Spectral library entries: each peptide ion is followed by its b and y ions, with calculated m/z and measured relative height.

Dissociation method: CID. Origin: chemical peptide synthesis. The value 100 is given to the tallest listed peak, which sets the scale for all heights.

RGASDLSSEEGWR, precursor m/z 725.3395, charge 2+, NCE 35
    (214.130 1) <b2>
    (285.167 1) <b3>
    (300.659 4) <b6^2>
    (344.175 4) <b7^2>
    (361.198 3) <y2>
    (372.199 5) <b4>
    (382.172 2) <y6^2>
    (418.220 44) <y3>
    (452.212 6) <b9^2>
    (482.230 10) <y8^2>
    (487.226 89) <b5>
    (516.733 2) <b10^2>
    (547.262 45) <y4>
    (583.260 4) <y10^2>
    (600.310 11) <b6>
    (638.284 7) <b12^2>
    (647.289 9) <y12^2>
    (676.305 25) <y5>
    (687.342 18) <b7>
    (763.337 13) <y6>
    (774.374 8) <b8>
    (850.369 11) <y7>
    (903.417 49) <b9>
    (963.453 100) <y8>
    (1032.459 52) <b10>
    (1078.480 3) <y9>
    (1089.481 19) <b11>
    (1165.512 3) <y10>
    (1236.549 4) <y11>
    (1275.560 20) <b12>
    (1293.571 19) <y12>

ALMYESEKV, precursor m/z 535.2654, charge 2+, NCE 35
    (185.128 22) <b2>
    (246.181 12) <y2>
    (296.153 1) <y5^2>
    (316.169 16) <b3>
    (375.224 5) <y3>
    (377.685 2) <y6^2>
    (443.205 58) <y7^2>
    (462.256 29) <y4>
    (476.726 100) <b8^2>
    (479.232 17) <b4>
    (499.747 12) <y8^2>
    (591.298 23) <y5>
    (608.275 25) <b5>
    (695.307 7) <b6>
    (754.362 67) <y6>
    (824.349 35) <b7>
    (885.402 99) <y7>
    (952.444 42) <b8>
    (998.486 1) <y8>

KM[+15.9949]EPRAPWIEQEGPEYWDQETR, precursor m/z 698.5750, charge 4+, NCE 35
    (243.795 1) <b6^3>
    (267.138 1) <y4^2>
    (276.138 6) <b2>
    (276.146 6) <b7^3>
    (276.167 6) <y2>
    (324.651 3) <y5^2>
    (329.671 1) <b5^2>
    (338.173 1) <b8^3>
    (365.189 1) <b6^2>
    (405.180 7) <b3>
    (405.209 7) <y3>
    (413.716 1) <b7^2>
    (417.691 9) <y6^2>
    (418.882 1) <b10^3>
    (461.568 1) <b11^3>
    (499.222 14) <y7^2>
    (502.233 1) <b4>
    (504.582 3) <b12^3>
    (506.755 4) <b8^2>
    (523.589 5) <b13^3>
    (533.268 14) <y4>
    (563.297 9) <b9^2>
    (563.744 9) <y8^2>
    (612.270 28) <y9^2>
    (627.819 9) <b10^2>
    (640.781 14) <y10^2>
    (648.295 56) <y5>
    (658.334 1) <b5>
    (691.848 1) <b11^2>
    (705.302 1) <y11^2>
    (715.335 22) <b17^3>
    (729.371 1) <b6>
    (753.677 7) <b18^3>
    (756.369 30) <b12^2>
    (764.022 1) <y18^3>
    (769.331 2) <y12^2>
    (784.880 61) <b13^2>
    (796.364 8) <b19^3>
    (796.373 8) <y19^3>
    (826.424 1) <b7>
    (833.406 3) <b14^2>
    (834.374 56) <y6>
    (839.378 24) <b20^3>
    (839.387 24) <y20^3>
    (873.060 6) <b21^3>
    (888.399 3) <y21^3>
    (890.395 3) <y14^2>
    (897.928 100) <b15^2>
    (979.459 72) <b16^2>
    (983.434 1) <y15^2>
    (997.437 15) <y7>
    (1012.503 1) <b8>
    (1031.961 1) <y16^2>
    (1067.479 1) <y17^2>
    (1072.499 8) <b17^2>
    (1125.587 1) <b9>
    (1126.480 1) <y8>
    (1130.012 4) <b18^2>
    (1194.042 1) <b19^2>
    (1194.056 1) <y19^2>
    (1223.533 2) <y9>
    (1254.630 1) <b10>
    (1258.563 1) <b20^2>
    (1258.578 1) <y20^2>
    (1280.554 1) <y10>
    (1409.597 1) <y11>
    (1666.698 1) <y13>

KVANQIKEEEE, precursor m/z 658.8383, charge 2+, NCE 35
    (228.171 6) <b2>
    (271.158 3) <b5^2>
    (277.103 10) <y2>
    (299.208 12) <b3>
    (327.700 1) <b6^2>
    (332.145 1) <y5^2>
    (388.687 15) <y6^2>
    (391.748 2) <b7^2>
    (406.146 5) <y3>
    (413.251 11) <b4>
    (452.717 3) <y7^2>
    (456.269 9) <b8^2>
    (509.738 9) <y8^2>
    (520.790 21) <b9^2>
    (535.188 12) <y4>
    (541.309 14) <b5>
    (545.257 4) <y9^2>
    (585.312 80) <b10^2>
    (594.791 20) <y10^2>
    (654.393 2) <b6>
    (663.283 71) <y5>
    (776.367 50) <y6>
    (782.488 70) <b7>
    (904.426 15) <y7>
    (911.531 39) <b8>
    (1018.469 32) <y8>
    (1040.573 61) <b9>
    (1089.506 100) <y9>
    (1169.616 8) <b10>
    (1188.574 51) <y10>

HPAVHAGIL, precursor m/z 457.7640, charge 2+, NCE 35
    (132.102 1) <y1>
    (203.116 1) <b4^2>
    (235.119 13) <b2>
    (245.186 3) <y2>
    (271.645 3) <b5^2>
    (302.207 1) <y3>
    (306.156 3) <b3>
    (307.164 3) <b6^2>
    (335.675 36) <b7^2>
    (373.245 15) <y4>
    (389.235 43) <y8^2>
    (392.217 100) <b8^2>
    (405.224 3) <b4>
    (510.303 2) <y5>
    (542.283 12) <b5>
    (609.372 2) <y6>
    (613.320 5) <b6>
    (670.342 7) <b7>
    (680.409 11) <y7>
    (777.462 30) <y8>
    (783.426 2) <b8>

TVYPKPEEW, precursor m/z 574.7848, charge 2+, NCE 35
    (201.123 30) <b2>
    (205.097 9) <y1>
    (334.140 1) <y2>
    (343.697 1) <b6^2>
    (344.669 1) <y5^2>
    (364.187 29) <b3>
    (393.195 2) <y6^2>
    (408.219 1) <b7^2>
    (461.239 1) <b4>
    (463.182 1) <y3>
    (472.740 4) <b8^2>
    (474.727 97) <y7^2>
    (524.261 1) <y8^2>
    (560.235 5) <y4>
    (589.334 1) <b5>
    (686.387 2) <b6>
    (688.330 3) <y5>
    (785.383 79) <y6>
    (815.430 4) <b7>
    (944.472 21) <b8>
    (948.446 100) <y7>
    (1047.515 1) <y8>

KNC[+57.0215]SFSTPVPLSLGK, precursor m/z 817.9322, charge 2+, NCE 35
    (243.145 1) <b2>
    (317.218 8) <y3>
    (357.231 1) <y7^2>
    (403.176 8) <b3>
    (404.250 20) <y4>
    (413.182 1) <b7^2>
    (490.208 4) <b4>
    (511.242 1) <b9^2>
    (517.334 8) <y5>
    (573.332 5) <y11^2>
    (614.387 100) <y6>
    (616.311 6) <b11^2>
    (637.276 9) <b5>
    (659.827 10) <b12^2>
    (696.863 6) <y13^2>
    (713.456 6) <y7>
    (716.369 6) <b13^2>
    (724.308 14) <b6>
    (744.879 17) <b14^2>
    (753.885 20) <y14^2>
    (810.508 60) <y8>
    (825.356 8) <b7>
    (911.556 17) <y9>
    (922.409 4) <b8>
    (998.588 36) <y10>
    (1021.477 75) <b9>
    (1118.530 5) <b10>
    (1145.656 19) <y11>
    (1231.614 12) <b11>
    (1232.688 31) <y12>
    (1318.646 8) <b12>
    (1392.719 10) <y13>
    (1431.730 14) <b13>
    (1488.752 10) <b14>
    (1506.762 25) <y14>

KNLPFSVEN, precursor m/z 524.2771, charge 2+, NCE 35
    (227.145 11) <b4^2>
    (243.145 3) <b2>
    (262.103 28) <y2>
    (344.195 1) <b6^2>
    (356.229 54) <b3>
    (361.172 10) <y3>
    (393.729 2) <b7^2>
    (448.204 27) <y4>
    (453.282 5) <b4>
    (458.250 14) <b8^2>
    (595.272 5) <y5>
    (600.350 35) <b5>
    (687.382 15) <b6>
    (692.325 100) <y6>
    (786.451 92) <b7>
    (805.409 6) <y7>
    (915.493 63) <b8>
    (919.452 1) <y8>

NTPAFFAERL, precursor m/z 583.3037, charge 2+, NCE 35
    (216.098 13) <b2>
    (288.203 2) <y2>
    (313.151 1) <b3>
    (318.179 1) <y5^2>
    (384.188 1) <b4>
    (417.246 2) <y3>
    (427.232 1) <y7^2>
    (475.758 100) <y8^2>
    (488.283 4) <y4>
    (517.756 17) <b9^2>
    (526.282 6) <y9^2>
    (531.256 5) <b5>
    (635.351 7) <y5>
    (678.325 1) <b6>
    (749.362 1) <b7>
    (782.420 5) <y6>
    (853.457 1) <y7>
    (878.404 1) <b8>
    (950.509 52) <y8>
    (1034.505 1) <b9>
    (1051.557 1) <y9>

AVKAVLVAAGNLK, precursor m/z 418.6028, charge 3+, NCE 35
    (147.113 1) <y1>
    (171.113 6) <b2>
    (216.134 1) <y4^2>
    (235.160 1) <b5^2>
    (251.653 8) <y5^2>
    (260.197 1) <y2>
    (287.171 77) <y6^2>
    (291.702 10) <b6^2>
    (299.208 8) <b3>
    (336.706 35) <y7^2>
    (341.237 78) <b7^2>
    (370.245 3) <b4>
    (374.240 2) <y3>
    (376.755 100) <b8^2>
    (393.248 3) <y8^2>
    (412.274 19) <b9^2>
    (431.261 96) <y4>
    (440.784 1) <b10^2>
    (469.313 6) <b5>
    (497.806 1) <b11^2>
    (502.298 79) <y5>
    (542.348 6) <y11^2>
    (554.348 3) <b12^2>
    (573.336 86) <y6>
    (582.397 53) <b6>
    (591.882 1) <y12^2>
    (672.404 8) <y7>
    (681.466 44) <b7>
    (752.503 11) <b8>
    (785.488 1) <y8>
    (880.561 1) <b10>

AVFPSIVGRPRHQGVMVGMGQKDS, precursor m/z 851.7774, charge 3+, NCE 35
    (239.119 1) <y4^2>
    (318.181 2) <b3>
    (333.150 1) <y6^2>
    (349.172 3) <y3>
    (361.661 1) <y7^2>
    (411.195 1) <y8^2>
    (415.234 1) <b4>
    (464.274 1) <b9^2>
    (476.715 1) <y9^2>
    (477.230 1) <y4>
    (502.266 1) <b5>
    (534.252 2) <y5>
    (590.851 2) <b11^2>
    (615.350 2) <b6>
    (659.381 3) <b12^2>
    (665.292 2) <y6>
    (687.319 2) <y13^2>
    (714.419 2) <b7>
    (722.314 14) <y7>
    (723.410 6) <b13^2>
    (751.921 4) <b14^2>
    (765.369 2) <y14^2>
    (771.440 4) <b8>
    (801.455 7) <b15^2>
    (813.896 6) <y15^2>
    (821.382 8) <y8>
    (866.975 6) <b16^2>
    (916.509 17) <b17^2>
    (920.457 5) <y17^2>
    (927.541 3) <b9>
    (945.020 11) <b18^2>
    (952.423 3) <y9>
    (969.991 8) <y18^2>
    (1010.540 23) <b19^2>
    (1024.594 1) <b10>
    (1026.533 4) <y19^2>
    (1039.051 5) <b20^2>
    (1051.491 2) <y10>
    (1070.049 9) <y20^2>
    (1103.080 55) <b21^2>
    (1108.513 2) <y11>
    (1118.576 100) <y21^2>
    (1167.128 3) <b22^2>
    (1180.695 1) <b11>
    (1192.110 26) <y22^2>
    (1224.641 1) <b23^2>
    (1236.571 1) <y12>
    (1241.644 1) <y23^2>
    (1317.754 1) <b12>
    (1373.630 2) <y13>